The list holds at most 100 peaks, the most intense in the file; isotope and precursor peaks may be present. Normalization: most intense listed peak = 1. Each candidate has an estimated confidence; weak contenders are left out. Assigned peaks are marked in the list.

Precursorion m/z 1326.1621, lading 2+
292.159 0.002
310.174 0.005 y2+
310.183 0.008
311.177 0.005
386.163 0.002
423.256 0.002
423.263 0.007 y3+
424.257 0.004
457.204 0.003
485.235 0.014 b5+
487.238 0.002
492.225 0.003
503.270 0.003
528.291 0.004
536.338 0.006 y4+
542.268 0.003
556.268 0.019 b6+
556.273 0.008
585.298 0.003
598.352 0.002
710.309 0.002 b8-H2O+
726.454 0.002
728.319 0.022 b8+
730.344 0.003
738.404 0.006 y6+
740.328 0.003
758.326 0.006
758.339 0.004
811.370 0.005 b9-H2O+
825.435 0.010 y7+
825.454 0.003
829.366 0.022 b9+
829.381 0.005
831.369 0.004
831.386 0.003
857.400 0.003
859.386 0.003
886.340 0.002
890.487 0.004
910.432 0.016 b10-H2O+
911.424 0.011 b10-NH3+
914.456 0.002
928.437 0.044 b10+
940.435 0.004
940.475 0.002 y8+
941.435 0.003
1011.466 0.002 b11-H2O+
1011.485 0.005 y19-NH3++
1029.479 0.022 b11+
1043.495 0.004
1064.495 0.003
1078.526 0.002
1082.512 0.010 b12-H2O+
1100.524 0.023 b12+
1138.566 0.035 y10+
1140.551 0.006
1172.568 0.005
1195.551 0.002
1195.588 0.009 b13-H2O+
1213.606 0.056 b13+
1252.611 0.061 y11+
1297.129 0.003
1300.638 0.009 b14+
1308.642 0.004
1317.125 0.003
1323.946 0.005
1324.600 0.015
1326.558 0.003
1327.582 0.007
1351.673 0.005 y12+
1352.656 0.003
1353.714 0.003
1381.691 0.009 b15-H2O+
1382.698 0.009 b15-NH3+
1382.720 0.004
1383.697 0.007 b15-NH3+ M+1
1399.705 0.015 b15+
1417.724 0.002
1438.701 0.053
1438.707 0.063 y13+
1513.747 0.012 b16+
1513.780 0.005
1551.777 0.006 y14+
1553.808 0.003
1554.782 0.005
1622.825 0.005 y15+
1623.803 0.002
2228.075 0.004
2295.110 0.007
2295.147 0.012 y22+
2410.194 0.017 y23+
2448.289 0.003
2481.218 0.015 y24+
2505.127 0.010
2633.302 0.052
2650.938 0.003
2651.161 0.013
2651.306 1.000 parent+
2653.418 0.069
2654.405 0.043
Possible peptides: {"AVADQAGDTVTAISVNPTDSSDLLYK": "firm"}
Mods: none
Chemical formula: C113H183N29O44
Monoisotopic mass: 2650.2974 Da
Mass error: +4.6 ppm
Explained intensity: 78%
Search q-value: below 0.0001
Measured neutral mass: 2650.310 Da

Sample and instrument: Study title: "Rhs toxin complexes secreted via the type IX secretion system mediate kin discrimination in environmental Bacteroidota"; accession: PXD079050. Sample: Chryseobacterium nematophagum. Conditions of this sample: material: culture supernatant (secreted proteins); time: overnight culture; extract: TCA precipitation. Digestion protease: trypsin. Data acquired on timsTOF HT.